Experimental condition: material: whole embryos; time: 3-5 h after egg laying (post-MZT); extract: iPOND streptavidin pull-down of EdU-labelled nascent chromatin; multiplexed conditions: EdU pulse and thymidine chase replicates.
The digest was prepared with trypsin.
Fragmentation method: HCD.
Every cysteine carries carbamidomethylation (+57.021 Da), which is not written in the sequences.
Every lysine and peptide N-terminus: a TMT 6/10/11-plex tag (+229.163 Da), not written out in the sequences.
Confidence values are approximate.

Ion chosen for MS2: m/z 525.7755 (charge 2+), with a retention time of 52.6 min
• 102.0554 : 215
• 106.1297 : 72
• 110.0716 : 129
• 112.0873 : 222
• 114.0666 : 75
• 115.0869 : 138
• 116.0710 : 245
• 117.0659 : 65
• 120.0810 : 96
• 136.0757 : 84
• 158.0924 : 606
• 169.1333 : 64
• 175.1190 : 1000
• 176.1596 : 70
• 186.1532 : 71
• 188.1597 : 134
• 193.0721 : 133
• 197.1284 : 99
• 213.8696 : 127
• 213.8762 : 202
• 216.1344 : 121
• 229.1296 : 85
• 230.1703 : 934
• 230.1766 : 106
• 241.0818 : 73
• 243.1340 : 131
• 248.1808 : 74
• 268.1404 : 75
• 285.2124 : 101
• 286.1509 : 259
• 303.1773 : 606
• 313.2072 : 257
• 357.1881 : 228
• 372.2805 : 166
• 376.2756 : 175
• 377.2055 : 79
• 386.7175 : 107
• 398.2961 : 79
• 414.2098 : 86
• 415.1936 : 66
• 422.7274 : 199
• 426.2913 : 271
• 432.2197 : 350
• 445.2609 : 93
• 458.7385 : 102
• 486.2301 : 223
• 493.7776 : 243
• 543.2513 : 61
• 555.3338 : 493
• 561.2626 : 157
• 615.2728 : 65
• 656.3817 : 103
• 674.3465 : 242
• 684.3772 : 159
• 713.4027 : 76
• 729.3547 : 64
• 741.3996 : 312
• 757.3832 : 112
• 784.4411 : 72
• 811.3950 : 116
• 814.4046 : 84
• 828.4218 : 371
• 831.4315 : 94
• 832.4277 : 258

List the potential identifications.
#1 M(+15.99)LEEGAR, 0.99

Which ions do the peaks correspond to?
175.1190 y1, 303.1773 y3, 432.2197 y4, 561.2626 y5, 674.3465 y6, 377.2055 b1, 158.0924 y1-17, 229.1296 y2-17, 286.1509 y3-17, 414.2098 y4-18, 415.1936 y4-17, 543.2513 y5-18, 426.2913 b2-64, 555.3338 b3-64, 684.3772 b4-64, 741.3996 b5-64, 493.7776 p-64^2+, 102.0554 Imm-E, 112.0873 Imm-R-17, 230.1703 whole tag

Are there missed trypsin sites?
No site was missed.

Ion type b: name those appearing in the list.
b1.

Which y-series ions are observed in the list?
y1, y3, y4, y5 and y6.